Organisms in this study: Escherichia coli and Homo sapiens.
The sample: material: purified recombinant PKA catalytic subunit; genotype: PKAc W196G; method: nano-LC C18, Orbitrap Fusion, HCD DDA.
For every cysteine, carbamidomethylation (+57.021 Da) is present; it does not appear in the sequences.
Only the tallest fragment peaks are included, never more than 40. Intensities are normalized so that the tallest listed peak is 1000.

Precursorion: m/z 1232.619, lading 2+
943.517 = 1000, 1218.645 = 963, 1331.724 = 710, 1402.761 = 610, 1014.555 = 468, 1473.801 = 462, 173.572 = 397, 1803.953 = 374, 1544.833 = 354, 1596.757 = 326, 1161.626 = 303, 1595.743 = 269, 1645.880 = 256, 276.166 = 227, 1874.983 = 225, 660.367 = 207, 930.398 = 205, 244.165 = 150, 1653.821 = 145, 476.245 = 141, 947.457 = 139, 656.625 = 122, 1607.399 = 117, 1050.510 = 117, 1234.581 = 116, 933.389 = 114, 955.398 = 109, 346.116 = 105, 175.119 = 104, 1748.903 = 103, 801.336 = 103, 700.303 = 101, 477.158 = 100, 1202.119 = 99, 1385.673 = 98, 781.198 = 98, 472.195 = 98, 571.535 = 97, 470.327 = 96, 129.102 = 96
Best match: ICAGGMAGTTAAALGFAPSVALAETR, near certain
Modifications: only the fixed ones
Calculated mass: 2463.2250 Da
Bonds covered: 15 of 25
Precursor neutral mass: 2463.223 Da
Residues whose order the peaks leave open: I1-M6, G8-T9, P18-V20, A21-L22, A23-E24
Interpreted peaks: 175.119 = y1 +R; 276.166 = y2 +T; 476.245 = y4 +AE; 660.367 = y6 +AL; 943.517 = y9 +PSV; 1014.555 = y10 +A; 1161.626 = y11 +F; 1218.645 = y12 +G; 1331.724 = y13 +L; 1402.761 = y14 +A; 1473.801 = y15 +A; 1544.833 = y16 +A; 1645.880 = y17 +T; 1803.953 = y19 +GT; 1874.983 = y20 +A; 801.336 = b9-H2O; 346.116 = CAGG internal